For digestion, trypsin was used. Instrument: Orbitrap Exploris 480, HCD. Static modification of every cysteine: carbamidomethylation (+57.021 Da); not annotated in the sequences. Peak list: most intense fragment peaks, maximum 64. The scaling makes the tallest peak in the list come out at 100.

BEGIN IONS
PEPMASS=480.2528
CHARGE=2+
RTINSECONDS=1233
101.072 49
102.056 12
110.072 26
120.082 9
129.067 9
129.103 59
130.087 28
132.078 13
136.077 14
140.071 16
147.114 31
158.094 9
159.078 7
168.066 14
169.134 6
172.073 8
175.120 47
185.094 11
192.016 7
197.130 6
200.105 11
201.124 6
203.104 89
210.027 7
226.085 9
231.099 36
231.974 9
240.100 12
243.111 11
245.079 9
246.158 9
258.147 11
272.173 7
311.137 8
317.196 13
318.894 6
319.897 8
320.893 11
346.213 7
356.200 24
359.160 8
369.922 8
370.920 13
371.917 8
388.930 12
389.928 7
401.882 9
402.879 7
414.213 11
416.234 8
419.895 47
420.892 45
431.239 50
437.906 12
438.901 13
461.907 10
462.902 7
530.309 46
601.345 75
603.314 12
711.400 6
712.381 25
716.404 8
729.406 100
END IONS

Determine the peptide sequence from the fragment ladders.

Taking the precursor at m/z 480.2528 with its charge of 2+, we get a neutral mass of 958.491 Da.

y series read C-terminus first; origin at water plus a proton (19.018):
y1 175.120: +156.102 = R
y2 246.158: +71.038 = A
y3 317.196: +71.038 = A
y4 431.239: +114.043 = N
y5 530.309: +99.070 = V
y6 601.345: +71.036 = A
y7 729.406: +128.061 = Q
Beyond the last y ion, up to the whole peptide (MH+): 230.09 = a mass that would fit E + T, or M + V

b series, read from the N-terminus, beginning at a proton (1.007):
b2 231.099: +230.092 = a mass that would fit E + T, or M + V
b3 359.160: +128.061 = Q

Together the steps give <gap 230.092>QAVNAAR, with each open stretch written as its mass.

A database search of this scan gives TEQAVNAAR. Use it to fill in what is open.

- TE: calculated 230.090, observed 230.092
The whole peptide comes to 958.483 Da, against 958.491 measured.

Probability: 99%
Identified fragments:
* 101.072 = immonium Q
* 102.056 = immonium E
* 158.094 = y1-NH3
* 175.120 = y1
* 200.105 = internal QA
* 203.104 = a2
* 231.099 = b2
* 246.158 = y2
* 317.196 = y3
* 359.160 = b3
* 414.213 = y4-NH3
* 431.239 = y4
* 530.309 = y5
* 601.345 = y6
* 712.381 = y7-NH3
* 729.406 = y7